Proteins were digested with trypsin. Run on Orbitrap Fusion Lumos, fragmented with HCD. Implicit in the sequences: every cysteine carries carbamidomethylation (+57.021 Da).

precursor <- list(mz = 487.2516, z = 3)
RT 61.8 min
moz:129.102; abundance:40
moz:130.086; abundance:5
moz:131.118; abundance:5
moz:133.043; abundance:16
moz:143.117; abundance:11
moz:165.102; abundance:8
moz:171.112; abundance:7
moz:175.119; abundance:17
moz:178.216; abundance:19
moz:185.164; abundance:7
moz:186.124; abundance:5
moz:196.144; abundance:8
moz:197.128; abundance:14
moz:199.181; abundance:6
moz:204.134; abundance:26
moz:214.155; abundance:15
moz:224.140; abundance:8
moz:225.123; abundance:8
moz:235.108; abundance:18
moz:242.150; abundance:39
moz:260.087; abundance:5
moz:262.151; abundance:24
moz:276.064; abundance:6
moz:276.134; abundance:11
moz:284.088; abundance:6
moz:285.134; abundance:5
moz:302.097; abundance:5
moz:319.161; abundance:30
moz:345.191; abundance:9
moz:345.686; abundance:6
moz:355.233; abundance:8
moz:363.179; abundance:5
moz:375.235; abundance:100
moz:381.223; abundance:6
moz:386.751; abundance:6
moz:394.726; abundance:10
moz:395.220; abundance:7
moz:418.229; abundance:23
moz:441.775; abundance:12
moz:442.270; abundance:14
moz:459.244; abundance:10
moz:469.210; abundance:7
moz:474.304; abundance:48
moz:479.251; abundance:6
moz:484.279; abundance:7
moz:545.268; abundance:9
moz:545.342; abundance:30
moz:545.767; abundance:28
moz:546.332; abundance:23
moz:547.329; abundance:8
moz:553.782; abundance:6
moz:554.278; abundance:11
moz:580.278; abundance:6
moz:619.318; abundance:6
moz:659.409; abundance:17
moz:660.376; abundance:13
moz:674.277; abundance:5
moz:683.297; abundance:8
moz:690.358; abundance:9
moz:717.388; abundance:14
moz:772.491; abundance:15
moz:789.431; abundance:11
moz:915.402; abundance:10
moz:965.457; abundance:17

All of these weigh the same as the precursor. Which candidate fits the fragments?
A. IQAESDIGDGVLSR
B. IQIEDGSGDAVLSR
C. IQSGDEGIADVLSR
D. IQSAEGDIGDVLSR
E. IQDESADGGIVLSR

B; IQIEDGSGDAVLSR. Match counts for b and y ions: 5 for A, 11 for B, 6 for C, 5 for D and 5 for E.

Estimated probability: 99%
Matched peaks:
ion	m/z
y3+	375.235
y4+	474.304
b2+	242.150
y5+	545.342
y2+	262.151
y1+	175.119
a2+	214.155
y7+	717.388
y6+	660.376
b9+	915.402
b3+	355.233
b2-NH3+	225.123
b2-H2O+	224.140
b4+	484.279
EDG-H2O internal	284.088
EDG internal	302.097
DGS internal	260.087